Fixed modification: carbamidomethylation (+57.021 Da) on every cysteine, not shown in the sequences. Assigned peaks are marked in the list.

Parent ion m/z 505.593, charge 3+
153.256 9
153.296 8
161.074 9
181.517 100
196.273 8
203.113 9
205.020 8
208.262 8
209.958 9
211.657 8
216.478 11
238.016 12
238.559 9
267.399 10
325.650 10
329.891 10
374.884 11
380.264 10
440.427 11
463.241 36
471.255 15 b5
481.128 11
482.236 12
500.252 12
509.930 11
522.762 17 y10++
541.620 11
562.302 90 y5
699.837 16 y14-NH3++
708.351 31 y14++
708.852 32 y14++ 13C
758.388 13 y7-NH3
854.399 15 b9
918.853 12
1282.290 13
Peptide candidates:
- VDKAGPGDNVGMNIK, probability 0.90
Molecular formula: C63H107N19O22S
Monoisotopic mass: 1513.7559 Da
Explained intensity: 37%
Bond coverage: 4 of 14
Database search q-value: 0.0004
Precursor neutral mass: 1513.757 Da

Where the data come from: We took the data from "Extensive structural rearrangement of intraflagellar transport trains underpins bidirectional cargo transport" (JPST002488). Material from Chlamydomonas reinhardtii was analysed. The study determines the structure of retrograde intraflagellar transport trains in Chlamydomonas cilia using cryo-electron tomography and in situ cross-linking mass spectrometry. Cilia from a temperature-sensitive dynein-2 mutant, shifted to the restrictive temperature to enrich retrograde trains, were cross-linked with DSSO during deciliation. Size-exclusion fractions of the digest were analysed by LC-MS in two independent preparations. Experimental condition: strain: CC-4422 (dhc1b-3, mt+); genotype: dhc1b-3 temperature-sensitive dynein-2 heavy chain mutant; material: cilia; treatment: 34 °C for 10 hours, in situ DSSO cross-linking; medium: Tris-acetate-phosphate (TAP); extract: DSSO cross-linked peptides, size exclusion chromatography fraction; fraction: SEC C4. Proteolysis was carried out with trypsin. Acquisition was done on Orbitrap Eclipse.